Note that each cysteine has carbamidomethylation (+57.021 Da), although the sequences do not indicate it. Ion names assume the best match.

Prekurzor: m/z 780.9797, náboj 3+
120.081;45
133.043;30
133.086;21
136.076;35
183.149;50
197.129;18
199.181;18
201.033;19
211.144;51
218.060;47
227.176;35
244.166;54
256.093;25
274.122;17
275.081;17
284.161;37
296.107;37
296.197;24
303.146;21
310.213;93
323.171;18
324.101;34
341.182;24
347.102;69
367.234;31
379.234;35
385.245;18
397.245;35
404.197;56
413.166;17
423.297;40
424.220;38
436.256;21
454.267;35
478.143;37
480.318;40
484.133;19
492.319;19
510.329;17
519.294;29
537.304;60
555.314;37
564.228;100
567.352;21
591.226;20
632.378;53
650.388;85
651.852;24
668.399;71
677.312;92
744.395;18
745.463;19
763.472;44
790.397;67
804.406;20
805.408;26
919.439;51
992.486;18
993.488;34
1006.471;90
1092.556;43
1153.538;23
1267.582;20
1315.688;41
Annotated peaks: 244.166 [y2 +PK], 404.197 [y3 +C], 564.228 [y4 +C], 677.312 [y5 +L], 790.397 [y6 +L], 919.439 [y7 +E], 1006.471 [y8 +S], 1153.538 [y9 +F], 1267.582 [y10 +N], 218.060 [b2 +GC], 347.102 [b3 +E], 478.143 [b4 +M], 591.226 [b5 +I], 484.133 [internal CYC], 120.081 [imm(F)], 133.043 [imm(C(cam))], 136.076 [imm(Y)]
Potential peptides:
#1 GCEMICYCNFSELLCCPK | 0.99
Mods: only the fixed ones
Elemental formula: C96H149N25O31S6
Bond coverage: 13 of 17
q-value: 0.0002
From protein: Scrapie-responsive protein 1 (SCRG1, O75711)
Position in protein: 64-81
Organism: Homo sapiens

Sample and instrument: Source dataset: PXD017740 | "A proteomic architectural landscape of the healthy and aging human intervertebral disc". The biological material was derived from Homo sapiens. Conditions of this sample: material: intervertebral disc; extract: 4M guanidine hydrochloride extract, tryptic peptides; fraction: high pH reversed-phase fraction 2. enzyme=trypsin. Instrument: Orbitrap Fusion Lumos (fragmentation by HCD).